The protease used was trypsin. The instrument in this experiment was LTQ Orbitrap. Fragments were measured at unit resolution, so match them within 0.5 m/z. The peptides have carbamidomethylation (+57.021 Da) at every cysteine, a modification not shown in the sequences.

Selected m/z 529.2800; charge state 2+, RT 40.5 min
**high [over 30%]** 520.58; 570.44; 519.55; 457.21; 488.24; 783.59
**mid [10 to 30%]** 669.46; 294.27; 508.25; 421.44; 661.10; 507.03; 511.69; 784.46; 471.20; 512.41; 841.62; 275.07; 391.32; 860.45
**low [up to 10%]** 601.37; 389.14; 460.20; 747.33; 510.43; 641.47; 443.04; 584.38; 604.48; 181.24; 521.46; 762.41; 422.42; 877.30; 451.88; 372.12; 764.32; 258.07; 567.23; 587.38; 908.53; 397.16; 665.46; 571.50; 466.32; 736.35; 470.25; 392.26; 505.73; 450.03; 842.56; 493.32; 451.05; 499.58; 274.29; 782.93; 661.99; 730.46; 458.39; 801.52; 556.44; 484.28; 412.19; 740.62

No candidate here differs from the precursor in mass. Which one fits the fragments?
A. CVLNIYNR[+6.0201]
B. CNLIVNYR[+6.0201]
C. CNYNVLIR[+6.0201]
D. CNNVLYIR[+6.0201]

Answer D: CNNVLYIR[+6.0201]. Tally of matched b and y ions: 4 for A, 6 for B, 7 for C and 13 for D.

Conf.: 0.99
Annotation: 520.58 is precursor-H2O^2, 570.44 is y4, 457.21 is y3, 488.24 is b4, 783.59 is y6, 669.46 is y5, 294.27 is y2, 784.46 is y6 13C, 471.20 is b4-NH3, 275.07 is b2, 860.45 is b7-NH3, 601.37 is b5, 389.14 is b3, 460.20 is a4, 747.33 is b6-NH3, 584.38 is b5-NH3, 181.24 is y1, 372.12 is b3-NH3, 764.32 is b6, 258.07 is b2-NH3, 571.50 is y4 13C, 736.35 is a6, 470.25 is b4-H2O, 458.39 is y3 13C